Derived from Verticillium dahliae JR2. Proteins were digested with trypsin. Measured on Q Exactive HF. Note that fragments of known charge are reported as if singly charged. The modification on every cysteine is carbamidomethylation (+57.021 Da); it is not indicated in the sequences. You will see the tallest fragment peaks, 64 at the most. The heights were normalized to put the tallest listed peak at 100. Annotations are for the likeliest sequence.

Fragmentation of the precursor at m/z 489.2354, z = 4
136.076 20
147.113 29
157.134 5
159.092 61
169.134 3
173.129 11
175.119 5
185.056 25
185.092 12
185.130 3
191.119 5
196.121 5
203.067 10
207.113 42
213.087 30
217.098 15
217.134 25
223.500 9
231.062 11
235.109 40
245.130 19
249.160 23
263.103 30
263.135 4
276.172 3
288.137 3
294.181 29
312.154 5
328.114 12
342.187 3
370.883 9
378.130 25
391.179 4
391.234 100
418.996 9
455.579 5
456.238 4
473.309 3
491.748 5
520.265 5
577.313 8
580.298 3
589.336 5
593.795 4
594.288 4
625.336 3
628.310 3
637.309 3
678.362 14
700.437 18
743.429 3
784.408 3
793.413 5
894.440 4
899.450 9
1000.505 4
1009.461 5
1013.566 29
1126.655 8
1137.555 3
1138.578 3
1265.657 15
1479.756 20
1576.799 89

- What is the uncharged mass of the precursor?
  1952.912 Da [(m/z − 1.00728) × 4].

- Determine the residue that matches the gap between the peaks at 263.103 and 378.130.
  They sit 115.027 apart, and that matches aspartate (D) (residue mass 115.027).

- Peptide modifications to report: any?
  None to report.

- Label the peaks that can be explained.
  391.234: y3 | 1576.799: y13 | 159.092: imm(W) | 235.109: a2 | 263.103: b2 | 213.087: DP internal | 294.181: y2 | 147.113: y1 | 378.130: b3 | 217.134: PF-CO internal | 1479.756: y12 | 245.130: PF internal | 1265.657: y10 | 678.362: y5 | 185.092: DP-CO internal | 328.114: DDP internal | 231.062: DD internal | 203.067: DD-CO internal | 577.313: y4 | 312.154: PDV internal | 196.121: y3^2 | 1009.461: y8 | 455.579: y11^3 | 894.440: y7 | 276.172: y2-H2O | 1137.555: y9 | 288.137: TW internal

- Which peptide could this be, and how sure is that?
  1) FDDPDVKKDTDTWPFK (confidence 99%)